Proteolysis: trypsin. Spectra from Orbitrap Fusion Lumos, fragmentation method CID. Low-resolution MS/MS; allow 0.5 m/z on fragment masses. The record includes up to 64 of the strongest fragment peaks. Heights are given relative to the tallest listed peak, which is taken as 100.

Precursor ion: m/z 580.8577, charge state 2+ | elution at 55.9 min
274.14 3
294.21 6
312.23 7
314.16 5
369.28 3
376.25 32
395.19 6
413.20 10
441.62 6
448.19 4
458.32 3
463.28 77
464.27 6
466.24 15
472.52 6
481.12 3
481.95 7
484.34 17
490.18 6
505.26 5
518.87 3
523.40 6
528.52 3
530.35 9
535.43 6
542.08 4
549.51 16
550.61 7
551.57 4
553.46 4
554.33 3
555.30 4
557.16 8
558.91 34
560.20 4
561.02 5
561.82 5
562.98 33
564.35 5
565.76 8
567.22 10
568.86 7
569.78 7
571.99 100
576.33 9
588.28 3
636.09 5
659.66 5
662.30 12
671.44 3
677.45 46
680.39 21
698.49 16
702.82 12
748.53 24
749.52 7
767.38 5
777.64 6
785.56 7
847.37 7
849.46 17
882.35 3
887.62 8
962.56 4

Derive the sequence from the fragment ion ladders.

Given a precursor m/z of 580.8577 and a charge of 2+, the neutral mass equals 1159.701 Da.

y-ion ladder, read starting at the C-terminus, from H2O plus a proton (19.018):
y1 376.25: +357.23 = K(+229.16)
y2 463.28: +87.03 = S
y3 576.33: +113.05 = L/I
y4 677.45: +101.12 = T
y5 748.53: +71.08 = A
y6 849.46: +100.93 = T
y7 962.56: +113.10 = L/I
How far from the last y ion to MH+? 198.15 = a gap, perhaps P + T, or V + V

b-ion series, N-terminus onward, starting at 1.007 (a proton):
b 312.23: +311.22 = a gap, left open
b 413.20: +100.97 = T
b 484.34: +71.14 = A
b 698.49: +214.15 = a gap, perhaps D + V, or L/I + T
b 785.56: +87.07 = S
Spacing between the final b ion and MH+ minus water: 357.14 = K(+229.16)

The steps fix <gap 198.15>LTATLSK(tmt), where a mass stands for residues that they leave open. Mass does not tell L from I, so L stands for either.

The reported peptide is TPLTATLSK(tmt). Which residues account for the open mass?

TP weighs 198.100, for the gap of 198.15.
Peptide mass: 1159.702 Da (calculated).

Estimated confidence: near certain, 99%
Peak labels: b3-H2O (294.21); b3 (312.23); y1 (376.25); b4-H2O (395.19); b4 (413.20); y2 (463.28); y2 isotope (464.27); b5-H2O (466.24); b5 (484.34); y8++ (530.35); b6-H2O (567.22); parent-H2O++ (571.99); y3 (576.33); y4 (677.45); b7-H2O (680.39); b7 (698.49); y5 (748.53); y5 isotope (749.52); b8-H2O (767.38); b8 (785.56); y6 (849.46); y7 (962.56)